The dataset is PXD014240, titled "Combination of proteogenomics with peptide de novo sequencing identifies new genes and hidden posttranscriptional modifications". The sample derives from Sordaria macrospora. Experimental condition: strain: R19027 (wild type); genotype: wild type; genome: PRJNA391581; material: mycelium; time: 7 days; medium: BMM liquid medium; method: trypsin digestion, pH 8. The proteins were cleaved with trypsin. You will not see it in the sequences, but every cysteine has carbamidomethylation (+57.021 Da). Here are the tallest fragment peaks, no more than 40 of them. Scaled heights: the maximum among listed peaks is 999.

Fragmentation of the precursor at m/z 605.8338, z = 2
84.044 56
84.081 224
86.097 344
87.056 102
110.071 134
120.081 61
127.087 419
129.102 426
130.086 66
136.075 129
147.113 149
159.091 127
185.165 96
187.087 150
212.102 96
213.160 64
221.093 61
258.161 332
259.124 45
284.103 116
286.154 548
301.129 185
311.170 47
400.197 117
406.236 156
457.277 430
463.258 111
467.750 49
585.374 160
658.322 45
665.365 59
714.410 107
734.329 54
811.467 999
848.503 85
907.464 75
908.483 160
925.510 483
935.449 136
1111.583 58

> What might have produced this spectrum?
- VWNPEKPNVK 99%

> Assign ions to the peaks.
84.044: E-H2O immonium
84.081: K-NH3 immonium
87.056: N immonium
129.102: y1-H2O
130.086: y1-NH3
147.113: y1
159.091: W immonium
212.102: int NP
258.161: a2
286.154: b2
301.129: int WN
311.170: int PNV
400.197: b3
406.236: y7²⁺
457.277: y4
463.258: y8²⁺
585.374: y5
665.365: int PEKPNV
714.410: y6
811.467: y7
908.483: y8-NH3
925.510: y8
1111.583: y9

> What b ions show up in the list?
b2 and b3.

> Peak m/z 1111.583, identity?
That's y9 at m/z 1111.583, in other words the last 9 residues (WNPEKPNVK), charge 1+.